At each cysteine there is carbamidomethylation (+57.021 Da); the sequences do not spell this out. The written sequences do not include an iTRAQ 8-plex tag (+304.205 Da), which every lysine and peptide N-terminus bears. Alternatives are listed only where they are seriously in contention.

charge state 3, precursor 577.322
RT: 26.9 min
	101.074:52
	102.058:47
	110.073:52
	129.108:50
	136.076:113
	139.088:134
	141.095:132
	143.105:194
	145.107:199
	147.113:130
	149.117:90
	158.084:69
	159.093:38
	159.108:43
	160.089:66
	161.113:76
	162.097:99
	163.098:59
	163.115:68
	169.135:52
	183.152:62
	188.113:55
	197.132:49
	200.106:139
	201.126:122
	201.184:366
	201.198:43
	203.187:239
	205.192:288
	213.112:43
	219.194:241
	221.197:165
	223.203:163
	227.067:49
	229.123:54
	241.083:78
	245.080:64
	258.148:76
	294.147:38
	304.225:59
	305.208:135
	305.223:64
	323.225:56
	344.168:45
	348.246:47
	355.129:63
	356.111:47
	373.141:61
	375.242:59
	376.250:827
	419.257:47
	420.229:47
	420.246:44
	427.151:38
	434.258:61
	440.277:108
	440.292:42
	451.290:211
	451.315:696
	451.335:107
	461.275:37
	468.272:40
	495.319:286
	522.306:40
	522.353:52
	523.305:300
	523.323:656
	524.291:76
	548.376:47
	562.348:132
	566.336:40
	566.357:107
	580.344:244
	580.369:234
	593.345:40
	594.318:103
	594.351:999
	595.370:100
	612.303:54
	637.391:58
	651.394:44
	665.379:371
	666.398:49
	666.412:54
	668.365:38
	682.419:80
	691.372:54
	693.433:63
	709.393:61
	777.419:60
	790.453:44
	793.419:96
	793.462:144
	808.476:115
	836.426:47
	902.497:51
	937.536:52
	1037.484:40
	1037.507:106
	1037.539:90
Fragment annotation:
- 376.250: b1
- 451.315: y1
- 495.319: a2
- 523.323: b2
- 524.291: y6-H2O^2+
- 562.348: y2-H2O
- 566.357: a3
- 580.369: y2
- 594.351: b3
- 693.433: y3
- 790.453: y4-H2O
- 793.462: b5
- 808.476: y4
- 1037.507: b7
Peptide: AFAAQEDLEK - secure, 99%
Formula: C63[13C]14H124N18[15N]2O24; Intensity explained: 37%; Bond coverage: 8 of 9; Protein's organism: Felis catus; Measured neutral mass: 1728.944 Da; Residues whose order the peaks leave open: A4-Q5

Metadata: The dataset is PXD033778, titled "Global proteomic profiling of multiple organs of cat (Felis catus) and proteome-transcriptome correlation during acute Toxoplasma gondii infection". Derived from Felis catus. Experimental condition: time: 7 days post-infection. The digestion used trypsin. The measurements were made on TripleTOF 5600.